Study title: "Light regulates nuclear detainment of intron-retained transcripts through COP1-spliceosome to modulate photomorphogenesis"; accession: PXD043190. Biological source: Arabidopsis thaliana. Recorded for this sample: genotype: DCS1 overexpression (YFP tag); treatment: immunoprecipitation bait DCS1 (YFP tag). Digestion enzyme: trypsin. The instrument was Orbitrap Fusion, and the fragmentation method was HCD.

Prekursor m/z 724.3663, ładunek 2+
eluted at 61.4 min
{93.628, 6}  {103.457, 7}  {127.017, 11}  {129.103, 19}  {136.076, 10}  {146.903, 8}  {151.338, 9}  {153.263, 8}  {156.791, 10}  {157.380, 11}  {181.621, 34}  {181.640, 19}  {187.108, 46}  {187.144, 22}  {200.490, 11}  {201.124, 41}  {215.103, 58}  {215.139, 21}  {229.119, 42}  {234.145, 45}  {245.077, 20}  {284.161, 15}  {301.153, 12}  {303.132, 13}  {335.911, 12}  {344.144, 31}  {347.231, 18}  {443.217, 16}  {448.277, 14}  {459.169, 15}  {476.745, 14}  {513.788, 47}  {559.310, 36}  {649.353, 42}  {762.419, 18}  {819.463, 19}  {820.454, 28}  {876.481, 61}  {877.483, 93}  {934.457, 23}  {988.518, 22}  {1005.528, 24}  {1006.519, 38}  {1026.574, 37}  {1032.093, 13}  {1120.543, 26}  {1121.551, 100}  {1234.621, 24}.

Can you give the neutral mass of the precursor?
1446.718 Da [(m/z − 1.00728) × 2].

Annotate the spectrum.
129.103: y1-18, 187.108: a2, 215.103: b2, 234.145: y2, 303.132: internal SNT, 344.144: internal DID, 347.231: y3, 443.217: b4, 448.277: y4, 649.353: y6, 819.463: y8, 876.481: y9, 1005.528: y10, 1120.543: y11

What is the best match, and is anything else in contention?
1. VDIDEGGISNTISK [high, 99%]

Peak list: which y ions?
y2, y3, y4, y6, y8, y9, y10 and y11.

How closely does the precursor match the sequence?
-1.5 ppm, based on a calculated m/z of 724.3674.

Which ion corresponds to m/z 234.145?
At m/z 234.145: y2, corresponding to the last 2 residues (SK), charge 1+.